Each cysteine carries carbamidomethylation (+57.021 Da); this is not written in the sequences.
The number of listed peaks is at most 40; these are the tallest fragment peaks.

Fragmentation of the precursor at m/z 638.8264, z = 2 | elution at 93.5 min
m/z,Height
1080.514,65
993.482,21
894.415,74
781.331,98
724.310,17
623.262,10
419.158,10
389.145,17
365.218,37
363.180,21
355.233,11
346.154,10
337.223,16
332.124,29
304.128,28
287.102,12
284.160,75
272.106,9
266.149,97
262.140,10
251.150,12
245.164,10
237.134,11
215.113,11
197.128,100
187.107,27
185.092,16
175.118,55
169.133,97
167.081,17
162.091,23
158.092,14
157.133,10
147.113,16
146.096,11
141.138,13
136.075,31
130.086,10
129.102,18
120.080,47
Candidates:
1. [Delta:H(2)C(2)]-VASVLGTMEMGR | 0.85
2. other | 0.15
Modifications: an acetaldehyde adduct on the N-terminus; Calculated monoisotopic mass: 1275.6315 Da; Precursor mass error: +5.3 ppm; Bond coverage: 8 of 11; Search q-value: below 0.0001; Protein: Aflatoxin B1 aldehyde reductase member 2 (AKR7A2, O43488); Protein positions: 38-49; Organism: Homo sapiens; Measured neutral mass: 1275.638 Da
Fragment annotation:
b2 197.13
y7 781.33
b3-H2O 266.15
a2 169.13
b3 284.16
y8 894.42
y10 1080.51
y1 175.12
b4-H2O 365.22
int SV 187.11
y3 363.18
y9 993.48
y6 724.31
y1-NH3 158.09
y2-NH3 215.11
y3-NH3 346.15
y5 623.26
int GTME 419.16

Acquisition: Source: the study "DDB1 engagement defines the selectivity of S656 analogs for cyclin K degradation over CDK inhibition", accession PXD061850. Sampled organism(s): Homo sapiens. Sample conditions: strain: OCI-AML5; material: cells. Enzymatic digestion was performed using trypsin. The peptide ions were fragmented by HCD; the mass spectrometer was Q Exactive HF.